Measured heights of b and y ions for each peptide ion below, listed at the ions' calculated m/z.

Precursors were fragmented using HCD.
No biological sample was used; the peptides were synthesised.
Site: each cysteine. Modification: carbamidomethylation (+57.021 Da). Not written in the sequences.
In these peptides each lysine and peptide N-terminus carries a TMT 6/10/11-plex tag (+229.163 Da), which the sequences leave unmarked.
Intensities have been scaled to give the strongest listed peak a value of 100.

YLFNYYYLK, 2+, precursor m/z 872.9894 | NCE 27
376.276 97 y1
393.234 100 b1
489.360 43 y2
506.318 78 b2
652.423 53 y3
653.386 50 b3
767.429 42 b4
815.486 45 y4
930.492 38 b5
978.550 37 y5
1092.593 33 y6
1093.556 35 b6
1239.661 38 y7
1256.619 20 b7
1352.745 30 y8
1369.703 18 b8

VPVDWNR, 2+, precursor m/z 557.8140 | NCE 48
175.119 100 y1
289.162 12 y2
329.239 83 b1
345.172 1 y5^2+
426.291 6 b2
475.241 85 y3
525.360 9 b3
590.268 7 y4
640.387 26 b4
689.337 3 y5
786.389 18 y6
940.509 3 b6

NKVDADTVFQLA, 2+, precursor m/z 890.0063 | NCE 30
203.139 4 y2
331.198 4 y3
344.213 1 b1
478.266 2 y4
551.319 38 b6^2+
601.843 41 b7^2+
651.377 67 b8^2+
701.471 1 b2
724.911 61 b9^2+
788.940 100 b10^2+
800.539 2 b3
845.482 20 b11^2+
915.566 8 b4
986.604 2 b5
1101.630 7 b6
1202.678 6 b7
1301.747 10 b8
1448.815 7 b9